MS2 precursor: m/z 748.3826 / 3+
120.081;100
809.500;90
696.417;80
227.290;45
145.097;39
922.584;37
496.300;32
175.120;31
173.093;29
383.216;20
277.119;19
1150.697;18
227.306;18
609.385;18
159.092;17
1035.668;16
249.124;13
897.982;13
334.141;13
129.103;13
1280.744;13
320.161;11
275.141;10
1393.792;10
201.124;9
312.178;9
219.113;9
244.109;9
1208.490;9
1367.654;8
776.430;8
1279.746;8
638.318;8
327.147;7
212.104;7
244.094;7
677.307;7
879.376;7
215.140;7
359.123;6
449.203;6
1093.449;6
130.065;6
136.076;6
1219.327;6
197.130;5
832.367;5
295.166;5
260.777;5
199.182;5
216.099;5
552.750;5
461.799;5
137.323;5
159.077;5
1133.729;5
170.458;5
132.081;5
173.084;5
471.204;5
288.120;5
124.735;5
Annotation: y1 (175.120), y2 (312.178), y3 (383.216), y4 (496.300), y5 (609.385), y6 (696.417), y7 (809.500), y8 (922.584), y8^2 (461.799), y9 (1035.668), y10 (1150.697), y11 (1279.746), y12 (1393.792), y14^2 (776.430), y16^2 (897.982), b2 (173.093), b3 (320.161), b4 (449.203), b11 (1208.490), b8-H2O (832.367), a2 (145.097), int GT (159.077), int IS (201.124), int TN (216.099), int AF (219.113), int NE (244.094), int GW (244.109), int FE-CO (249.124), int FE (277.119), int FEG (334.141), int NED (359.123), immonium F (120.081), immonium W (159.092), y11 isotope (1280.744)
Candidates:
* TAFEGWGTNEDLIISILAHR: 0.90
Modifications: none
Chemical formula: C101H155N27O31
Precursor mass error: -5.5 ppm
Share of listed intensity explained: 76%
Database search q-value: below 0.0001
Protein: Annexin D1 (ANN1, Q9SYT0)
Protein positions: 22-41
Measured neutral mass: 2242.126 Da

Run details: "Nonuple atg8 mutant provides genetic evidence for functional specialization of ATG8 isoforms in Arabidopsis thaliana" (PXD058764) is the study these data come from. Sample origin: Arabidopsis thaliana. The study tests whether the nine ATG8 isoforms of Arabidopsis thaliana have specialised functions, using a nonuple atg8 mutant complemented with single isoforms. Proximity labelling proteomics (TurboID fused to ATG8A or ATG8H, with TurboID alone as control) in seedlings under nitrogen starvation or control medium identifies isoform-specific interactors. Sample conditions: strain: Col-0; material: seedlings, 7-day-old; extract: streptavidin pull-down of biotinylated proteins, on-bead trypsin digest. Protein cleavage by trypsin. Instrument and fragmentation method: Orbitrap Exploris 480, HCD.